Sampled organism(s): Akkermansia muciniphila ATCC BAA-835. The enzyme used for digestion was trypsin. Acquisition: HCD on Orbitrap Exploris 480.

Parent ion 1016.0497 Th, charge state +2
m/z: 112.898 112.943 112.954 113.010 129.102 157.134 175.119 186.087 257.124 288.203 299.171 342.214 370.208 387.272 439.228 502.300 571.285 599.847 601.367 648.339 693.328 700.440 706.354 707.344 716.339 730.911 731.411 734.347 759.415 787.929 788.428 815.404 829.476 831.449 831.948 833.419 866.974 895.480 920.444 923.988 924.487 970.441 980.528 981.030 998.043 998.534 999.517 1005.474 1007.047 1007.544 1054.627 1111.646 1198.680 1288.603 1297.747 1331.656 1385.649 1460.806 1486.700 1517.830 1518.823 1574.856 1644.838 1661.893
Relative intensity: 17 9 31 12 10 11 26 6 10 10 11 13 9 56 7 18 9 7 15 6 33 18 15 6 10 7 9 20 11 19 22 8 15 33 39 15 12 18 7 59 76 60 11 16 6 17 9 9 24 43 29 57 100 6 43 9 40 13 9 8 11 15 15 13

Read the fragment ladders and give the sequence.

For precursor m/z 1016.0497 and charge 2+: neutral mass 2030.085 Da.

y ladder (C-terminus first), start = water + proton (19.018):
y1 175.119: +156.101 = R
y2 288.203: +113.084 = L/I
y3 387.272: +99.069 = V
y4 502.300: +115.028 = D
y5 601.367: +99.067 = V
y6 700.440: +99.073 = V
y7 829.476: +129.036 = E
y9 1054.627: +225.151 = a mass that would fit K + P
y10 1111.646: +57.019 = G
y11 1198.680: +87.034 = S
y12 1297.747: +99.067 = V
y13 1460.806: +163.059 = Y
y14 1517.830: +57.024 = G
y15 1574.856: +57.026 = G
y16 1661.893: +87.037 = S
MH+ - last y ion: 369.20 = a gap (residues unknown)

b series read N-terminus first; origin at a proton (1.007):
b? 299.171: +298.164 = a gap (residues unknown)
b? 370.208: +71.037 = A
b? 571.285: +201.077 = a mass that would fit N + S
b? 734.347: +163.062 = Y
b? 833.419: +99.072 = V
b? 920.444: +87.025 = S
b? 1331.656: +411.212 = a gap (residues unknown)
b? 1644.838: +313.182 = a gap (residues unknown)
Delta (MH+ - H2O - last b): 368.24 = a gap (residues unknown)

Together the steps give <gap 298.164>ASGGYVSG<gap 225.151>EVVDVLR, with each open stretch written as its mass. L = Leu or Ile.

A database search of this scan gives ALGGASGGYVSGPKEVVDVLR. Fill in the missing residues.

The gap of 298.164 is ALGG, calculated 298.164.
The gap of 225.151 is PK, calculated 225.148.
Calculated mass 2030.080 Da; observed 2030.085 Da.

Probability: 99%
Peak assignments:
175.119 → y1 +R
288.203 → y2 +L
387.272 → y3 +V
502.300 → y4 +D
601.367 → y5 +V
700.440 → y6 +V
829.476 → y7 +E
1054.627 → y9 +PK
1111.646 → y10 +G
1198.680 → y11 +S
599.847 → y11^2
1297.747 → y12 +V
1460.806 → y13 +Y
730.911 → y13^2
1517.830 → y14 +G
759.415 → y14^2
1574.856 → y15 +G
787.929 → y15^2
1661.893 → y16 +S
831.449 → y16^2
866.974 → y17^2 +A
895.480 → y18^2 +G
923.988 → y19^2 +G
980.528 → y20^2 +L
299.171 → b4
370.208 → b5 +A
571.285 → b8 +SGG
734.347 → b9 +Y
833.419 → b10 +V
920.444 → b11 +S
1331.656 → b15
1644.838 → b18 +VVD
439.228 → b6-H2O
716.339 → b9-H2O
815.404 → b10-H2O
707.344 → b16-NH3^2
157.134 → a2
342.214 → a5
706.354 → a9
1007.047 → p-H2O^2
1007.544 → p-NH3^2
186.087 → internal GGA
731.411 → y13^2 isotope
788.428 → y15^2 isotope
831.948 → y16^2 isotope
924.487 → y19^2 isotope
981.030 → y20^2 isotope
1518.823 → y14 isotope